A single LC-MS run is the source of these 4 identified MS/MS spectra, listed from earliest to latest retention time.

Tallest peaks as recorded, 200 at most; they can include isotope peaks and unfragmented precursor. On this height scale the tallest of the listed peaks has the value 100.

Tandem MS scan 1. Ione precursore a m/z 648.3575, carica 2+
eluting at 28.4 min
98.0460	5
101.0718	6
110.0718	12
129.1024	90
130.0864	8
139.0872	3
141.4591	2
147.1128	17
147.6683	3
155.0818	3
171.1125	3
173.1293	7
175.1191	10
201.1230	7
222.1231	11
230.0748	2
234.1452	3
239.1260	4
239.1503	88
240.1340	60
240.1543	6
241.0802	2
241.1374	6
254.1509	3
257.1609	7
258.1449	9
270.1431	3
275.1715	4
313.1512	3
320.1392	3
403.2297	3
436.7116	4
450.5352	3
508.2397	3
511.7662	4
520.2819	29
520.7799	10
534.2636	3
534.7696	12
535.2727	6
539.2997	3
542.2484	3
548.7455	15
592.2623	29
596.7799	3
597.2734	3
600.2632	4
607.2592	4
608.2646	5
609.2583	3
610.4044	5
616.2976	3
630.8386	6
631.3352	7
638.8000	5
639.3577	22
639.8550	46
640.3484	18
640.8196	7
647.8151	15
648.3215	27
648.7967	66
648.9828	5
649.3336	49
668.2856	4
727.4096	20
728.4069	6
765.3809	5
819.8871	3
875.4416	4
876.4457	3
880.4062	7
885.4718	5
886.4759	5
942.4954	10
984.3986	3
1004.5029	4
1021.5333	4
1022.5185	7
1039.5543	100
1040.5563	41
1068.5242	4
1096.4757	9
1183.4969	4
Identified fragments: y10 1039.5543, y1-H2O 129.1024, b2-H2O 239.1503, b2-NH3 240.1340, y10 isotope 1040.5563, y10++ 520.2819, parent-H2O++ 639.3577, y6 727.4096, y1 147.1128, y10++ isotope 520.7799, y9 942.4954, y2-NH3 258.1449, y1-NH3 130.0864, y10-NH3 1022.5185, b2 257.1609, b2-H2O isotope 240.1543, a1 101.0718, y6 isotope 728.4069, b2-NH3 isotope 241.1374, y8 885.4718, y8 isotope 886.4759, y10-NH3++ 511.7662, y2 275.1715, b10 1021.5333, TPN internal 313.1512, PG internal 155.0818, y3 403.2297
What it could be:
- QKPGGTPNLQQK - almost certain, 99%
Calculated monoisotopic mass: 1294.6993 Da
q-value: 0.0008
Order not shown by the fragments: Q1-K2, G5-T6, P7-L9
Looks chimeric with: LSSEDKETMEK, charge 2, m/z 648.80; its peaks: b2 201.1230, y4 508.2397, y6 765.3809, y7 880.4062, y9 1096.4757

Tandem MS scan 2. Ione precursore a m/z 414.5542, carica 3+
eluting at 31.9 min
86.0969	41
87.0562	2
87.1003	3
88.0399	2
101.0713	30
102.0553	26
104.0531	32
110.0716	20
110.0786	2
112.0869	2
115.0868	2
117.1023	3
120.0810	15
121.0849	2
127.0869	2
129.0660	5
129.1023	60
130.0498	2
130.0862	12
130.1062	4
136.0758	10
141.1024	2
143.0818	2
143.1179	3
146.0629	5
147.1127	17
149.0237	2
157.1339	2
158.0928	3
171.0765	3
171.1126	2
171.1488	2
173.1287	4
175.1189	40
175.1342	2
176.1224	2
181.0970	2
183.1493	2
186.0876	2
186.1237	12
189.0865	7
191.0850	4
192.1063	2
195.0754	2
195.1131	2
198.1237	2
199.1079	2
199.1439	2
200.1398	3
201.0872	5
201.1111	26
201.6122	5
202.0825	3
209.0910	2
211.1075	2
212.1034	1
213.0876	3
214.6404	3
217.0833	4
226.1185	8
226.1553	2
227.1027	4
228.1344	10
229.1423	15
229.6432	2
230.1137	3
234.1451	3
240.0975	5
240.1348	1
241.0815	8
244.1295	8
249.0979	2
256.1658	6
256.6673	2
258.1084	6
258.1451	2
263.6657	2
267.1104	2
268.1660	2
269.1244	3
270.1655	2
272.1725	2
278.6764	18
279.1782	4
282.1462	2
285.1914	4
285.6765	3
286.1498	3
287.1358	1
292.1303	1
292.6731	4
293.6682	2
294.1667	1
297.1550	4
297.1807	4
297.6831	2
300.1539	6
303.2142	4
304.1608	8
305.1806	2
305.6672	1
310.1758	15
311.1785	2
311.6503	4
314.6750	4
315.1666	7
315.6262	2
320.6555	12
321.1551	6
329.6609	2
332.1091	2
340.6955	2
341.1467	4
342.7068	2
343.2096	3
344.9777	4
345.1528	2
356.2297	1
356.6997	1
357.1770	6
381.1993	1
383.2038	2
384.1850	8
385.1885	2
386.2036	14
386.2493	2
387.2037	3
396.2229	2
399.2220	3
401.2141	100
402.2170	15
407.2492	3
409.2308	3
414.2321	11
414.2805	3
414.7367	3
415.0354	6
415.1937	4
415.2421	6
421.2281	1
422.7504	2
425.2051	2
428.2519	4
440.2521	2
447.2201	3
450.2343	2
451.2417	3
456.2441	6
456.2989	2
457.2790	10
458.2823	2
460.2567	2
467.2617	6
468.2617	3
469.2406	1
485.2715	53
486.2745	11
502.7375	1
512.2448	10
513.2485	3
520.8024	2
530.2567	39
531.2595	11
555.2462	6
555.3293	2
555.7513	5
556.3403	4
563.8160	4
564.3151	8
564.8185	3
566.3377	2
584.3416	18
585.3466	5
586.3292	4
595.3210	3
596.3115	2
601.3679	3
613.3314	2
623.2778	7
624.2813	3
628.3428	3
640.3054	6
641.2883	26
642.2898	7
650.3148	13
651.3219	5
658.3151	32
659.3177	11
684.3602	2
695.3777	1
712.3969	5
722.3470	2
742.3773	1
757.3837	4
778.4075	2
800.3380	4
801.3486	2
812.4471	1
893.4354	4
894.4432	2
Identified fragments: y3 401.2141, b5 485.2715, y1 175.1189, y4 530.2567, y5 658.3151, imm(Q) 101.0713, y5-NH3 641.2883, y3++ 201.1111, imm(E) 102.0553, b6 584.3416, y3 isotope 402.2170, b4 386.2036, b2 186.1237, y5-H2O++ 320.6555, y4 isotope 531.2595, b5 isotope 486.2745, y5 isotope 659.3177, y4-H2O 512.2448, a5 457.2790, VQ internal 228.1344, y2 304.1608, y3-NH3 384.1850, y5-NH3 isotope 642.2898, b3 315.1666, VVQE internal 456.2441, EAV internal 300.1539, b5-H2O 467.2617, y5-H2O 640.3054, y5-H2O++ isotope 321.1551, QE internal 258.1084, VQE internal 357.1770, b6 isotope 585.3466, b7 712.3969, y3++ isotope 201.6122, EA internal 201.0872, QE-H2O internal 240.0975, EP internal 227.1027, b3-H2O 297.1550, KEAV internal 428.2519, y6 757.3837, b6++ 292.6731, b4 isotope 387.2037, EAVV internal 399.2220, b5-H2O isotope 468.2617, VQ-CO internal 200.1398, y1-NH3 158.0928, y2-H2O 286.1498, y4-H2O isotope 513.2485, QE-CO internal 230.1137, AV-CO internal 143.1179, EP-H2O internal 209.0910, AV internal 171.1126, a5 isotope 458.2823, KE internal 258.1451, y3-NH3 isotope 385.1885, y3-H2O 383.2038, VV-CO internal 171.1488, y1 isotope 176.1224, EP-CO internal 199.1079, EAV-H2O internal 282.1462, y5++ 329.6609, imm(R-NH3) 112.0869, VV internal 199.1439, y3-H2O++ 192.1063, b7++ 356.6997, KE-H2O internal 240.1348, y2-NH3 287.1358, b8++ 421.2281, b7-NH3 695.3777
What it could be:
- GKEAVVQEPER - almost certain, 99%
Calculated monoisotopic mass: 1240.6412 Da
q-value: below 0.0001
Order not shown by the fragments: G1-K2

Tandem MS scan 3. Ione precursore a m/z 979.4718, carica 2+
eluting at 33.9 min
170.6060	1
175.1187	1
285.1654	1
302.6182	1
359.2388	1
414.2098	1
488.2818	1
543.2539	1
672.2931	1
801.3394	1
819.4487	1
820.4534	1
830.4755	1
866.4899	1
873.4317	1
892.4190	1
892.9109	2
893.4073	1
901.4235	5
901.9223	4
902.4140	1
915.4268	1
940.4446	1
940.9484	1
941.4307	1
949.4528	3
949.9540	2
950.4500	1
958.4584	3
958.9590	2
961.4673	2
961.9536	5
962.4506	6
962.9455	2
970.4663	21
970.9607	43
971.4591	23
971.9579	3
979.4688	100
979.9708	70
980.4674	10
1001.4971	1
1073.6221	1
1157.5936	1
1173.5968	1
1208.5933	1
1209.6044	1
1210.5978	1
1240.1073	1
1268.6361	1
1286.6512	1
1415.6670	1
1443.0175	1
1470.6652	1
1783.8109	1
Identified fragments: parent++ 979.4688, parent++ isotope 979.9708, parent-NH3++ 970.9607, parent-NH3++ isotope 971.4591, parent-H2O++ 970.4663, parent++ 2nd isotope 980.4674, parent-NH3++ 2nd isotope 971.9579, y1 175.1187, y3 359.2388, b14++ 892.4190, y4 488.2818, b5 672.2931, y10 1286.6512, y9 1157.5936, b3 414.2098, b4 543.2539, b6 801.3394, b2 285.1654, y14++ 915.4268, y10-H2O 1268.6361, y11 1415.6670, y8 1001.4971, y7 873.4317, b14 1783.8109, b11 1470.6652
What it could be:
- QREEEERQQQEEALR - almost certain, 99%
Calculated monoisotopic mass: 1956.9249 Da
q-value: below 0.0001
Order not shown by the fragments: Q9-E11, A13-L14

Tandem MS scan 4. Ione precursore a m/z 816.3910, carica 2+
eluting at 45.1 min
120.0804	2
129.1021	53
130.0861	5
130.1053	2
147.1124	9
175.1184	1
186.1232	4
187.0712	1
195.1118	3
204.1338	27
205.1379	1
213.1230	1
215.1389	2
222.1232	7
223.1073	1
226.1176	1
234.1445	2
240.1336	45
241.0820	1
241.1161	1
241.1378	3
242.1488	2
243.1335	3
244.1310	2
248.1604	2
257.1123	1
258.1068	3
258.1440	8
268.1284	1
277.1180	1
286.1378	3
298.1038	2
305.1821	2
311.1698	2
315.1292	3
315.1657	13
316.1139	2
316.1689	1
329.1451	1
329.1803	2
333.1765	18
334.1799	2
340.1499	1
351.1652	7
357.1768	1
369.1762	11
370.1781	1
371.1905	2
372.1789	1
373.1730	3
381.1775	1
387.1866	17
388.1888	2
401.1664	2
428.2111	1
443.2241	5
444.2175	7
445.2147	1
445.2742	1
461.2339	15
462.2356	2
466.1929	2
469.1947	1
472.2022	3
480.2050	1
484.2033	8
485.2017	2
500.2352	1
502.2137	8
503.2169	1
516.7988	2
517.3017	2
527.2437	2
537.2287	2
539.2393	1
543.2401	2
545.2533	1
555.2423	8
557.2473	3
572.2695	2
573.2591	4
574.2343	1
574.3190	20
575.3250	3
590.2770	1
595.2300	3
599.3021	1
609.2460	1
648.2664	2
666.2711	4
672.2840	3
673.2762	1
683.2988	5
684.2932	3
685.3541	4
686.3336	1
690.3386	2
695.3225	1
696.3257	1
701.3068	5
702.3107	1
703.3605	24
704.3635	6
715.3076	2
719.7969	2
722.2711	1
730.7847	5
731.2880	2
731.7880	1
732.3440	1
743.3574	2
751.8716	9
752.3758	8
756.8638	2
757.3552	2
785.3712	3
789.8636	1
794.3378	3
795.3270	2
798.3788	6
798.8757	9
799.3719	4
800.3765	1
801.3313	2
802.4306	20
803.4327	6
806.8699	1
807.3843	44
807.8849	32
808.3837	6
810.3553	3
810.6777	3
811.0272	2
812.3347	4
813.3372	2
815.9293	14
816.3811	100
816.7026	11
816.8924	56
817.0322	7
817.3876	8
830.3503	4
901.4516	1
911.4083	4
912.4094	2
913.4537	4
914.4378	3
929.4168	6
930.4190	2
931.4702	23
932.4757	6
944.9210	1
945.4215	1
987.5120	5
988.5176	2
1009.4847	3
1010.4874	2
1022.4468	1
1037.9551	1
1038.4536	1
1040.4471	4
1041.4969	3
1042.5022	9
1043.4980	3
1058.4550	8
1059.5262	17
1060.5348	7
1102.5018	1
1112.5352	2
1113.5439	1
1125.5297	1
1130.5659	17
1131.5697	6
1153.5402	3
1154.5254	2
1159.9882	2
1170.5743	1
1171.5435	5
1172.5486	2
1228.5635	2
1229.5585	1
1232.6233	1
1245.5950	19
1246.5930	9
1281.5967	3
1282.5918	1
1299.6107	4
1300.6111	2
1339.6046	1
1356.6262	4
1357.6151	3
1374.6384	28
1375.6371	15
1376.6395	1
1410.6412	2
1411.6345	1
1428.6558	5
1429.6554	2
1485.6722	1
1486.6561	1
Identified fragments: y1-H2O 129.1021, b2-H2O 240.1336, parent-H2O++ 807.3843, parent-H2O++ isotope 807.8849, y12 1374.6384, y2 204.1338, y6 703.3605, y8 931.4702, y7 802.4306, y5 574.3190, y11 1245.5950, y3 333.1765, y10 1130.5659, y9 1059.5262, b3 387.1866, y12 isotope 1375.6371, y4 461.2339, y3-H2O 315.1657, b3-H2O 369.1762, y13++ 751.8716, y1 147.1124, y9-NH3 1042.5022, y11 isotope 1246.5930, b2 258.1440, b4-H2O 484.2033, b4 502.2137, y13++ isotope 752.3758, b9 1058.4550, b5-H2O 555.2423, y9 isotope 1060.5348, y8 isotope 932.4757, y10 isotope 1131.5697, parent-H2O++ 2nd isotope 808.3837, y6 isotope 704.3635, y7 isotope 803.4327, b8 929.4168, y1-NH3 130.0861, b6 701.3068, b10 1171.5435, y4-H2O 443.2241, b12 1428.6558, b6-H2O 683.2988, b11 1299.6107, b7 830.3503, b8-H2O 911.4083, y2-H2O 186.1232, b7-H2O 812.3347, y12-H2O 1356.6262, y8-H2O 913.4537, b9-H2O 1040.4471, y6-H2O 685.3541, QE internal 258.1068, b2-H2O isotope 241.1378, DAQ internal 315.1292, y9-NH3 isotope 1043.4980, b10-H2O 1153.5402, y5 isotope 575.3250, y8-NH3 914.4378, KED internal 373.1730, EL internal 243.1335, b11-H2O 1281.5967, y13-NH3++ 743.3574, b11 isotope 1300.6111, EL-CO internal 215.1389, y4 isotope 462.2356, b12 isotope 1429.6554, b8-H2O isotope 912.4094, y3 isotope 334.1799, y11-NH3 1228.5635, y1-H2O isotope 130.1053, b7-H2O isotope 813.3372, LQ internal 242.1488, ELQ internal 371.1905, b3 isotope 388.1888, b12-H2O 1410.6412, EDA internal 316.1139, b10 isotope 1172.5486, b8 isotope 930.4190, b10-NH3 1154.5254, EDA-H2O internal 298.1038, b13 1485.6722, AQE internal 329.1451, QEV internal 357.1768, b11-H2O isotope 1282.5918, DA internal 187.0712, y11-NH3 isotope 1229.5585, y6-NH3 686.3336, y2 isotope 205.1379, b12-H2O isotope 1411.6345, y3-H2O isotope 316.1689, b2-NH3 241.1161, y12 2nd isotope 1376.6395, AQEV internal 428.2111, b6 isotope 702.3107, ELQE internal 500.2352, b4 isotope 503.2169, b3-H2O isotope 370.1781
What it could be:
- EKEDAQEVELQEGK - almost certain, 99%
Calculated monoisotopic mass: 1630.7686 Da
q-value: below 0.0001
Order not shown by the fragments: none

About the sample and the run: Species listed for the study: Homo sapiens and Mus musculus. Proteolysis was carried out with trypsin. Acquisition instrument: Q Exactive.